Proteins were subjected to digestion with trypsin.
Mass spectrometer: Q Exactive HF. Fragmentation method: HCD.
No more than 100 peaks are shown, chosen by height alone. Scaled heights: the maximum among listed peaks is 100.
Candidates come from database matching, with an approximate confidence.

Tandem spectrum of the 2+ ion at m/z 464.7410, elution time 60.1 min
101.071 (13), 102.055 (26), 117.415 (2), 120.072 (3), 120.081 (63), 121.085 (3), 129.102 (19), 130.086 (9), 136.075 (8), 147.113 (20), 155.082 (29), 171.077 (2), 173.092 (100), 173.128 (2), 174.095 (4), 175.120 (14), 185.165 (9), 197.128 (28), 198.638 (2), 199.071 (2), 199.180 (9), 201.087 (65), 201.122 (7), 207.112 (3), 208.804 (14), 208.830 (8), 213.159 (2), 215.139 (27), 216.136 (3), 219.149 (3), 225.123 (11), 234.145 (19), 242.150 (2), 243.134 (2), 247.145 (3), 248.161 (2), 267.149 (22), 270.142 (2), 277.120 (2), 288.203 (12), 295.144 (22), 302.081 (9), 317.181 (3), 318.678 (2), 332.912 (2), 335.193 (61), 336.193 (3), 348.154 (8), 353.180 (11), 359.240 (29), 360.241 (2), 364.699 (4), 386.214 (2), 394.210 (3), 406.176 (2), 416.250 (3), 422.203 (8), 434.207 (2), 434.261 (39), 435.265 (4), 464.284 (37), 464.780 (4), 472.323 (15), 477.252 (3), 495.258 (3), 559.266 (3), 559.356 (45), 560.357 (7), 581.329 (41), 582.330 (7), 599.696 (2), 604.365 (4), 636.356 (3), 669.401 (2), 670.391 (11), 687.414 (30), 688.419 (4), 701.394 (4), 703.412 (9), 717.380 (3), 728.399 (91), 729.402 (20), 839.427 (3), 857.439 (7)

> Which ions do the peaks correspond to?
147.11 y_1 +K | 234.15 y_2 +S | 335.19 y_3 +T | 434.26 y_4 +V | 581.33 y_5 +F | 728.40 y_6 +F | 364.70 y_6²⁺ | 857.44 y_7 +E | 201.09 b_2 +AE | 348.15 b_3 +F | 129.10 y_1-H2O | 130.09 y_1-NH3 | 216.14 y_2-H2O | 317.18 y_3-H2O | 416.25 y_4-H2O | 839.43 y_7-H2O | 173.09 a_2 | 173.13 internal-VT-CO | 201.12 internal-VT | 219.15 internal-FV-CO | 247.15 internal-FV | 267.15 internal-FF-CO | 277.12 internal-EF | 295.14 internal-FF | 394.21 internal-FFV | 495.26 internal-FFVT | 102.06 immonium E | 120.08 immonium F | 121.09 immonium F+i | 174.10 a_2+i | 336.19 y_3+i | 435.27 y_4+i | 582.33 y_5+i | 729.40 y_6+i

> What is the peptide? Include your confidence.
AEFFVTSK
Estimated confidence: 0.99
Probably co-isolated: ELQSLALR (2+, m/z 465.27): 175.12 y_1 | 243.13 b_2 | 288.20 y_2 | 359.24 y_3 | 472.32 y_4 | 559.36 y_5 | 687.41 y_6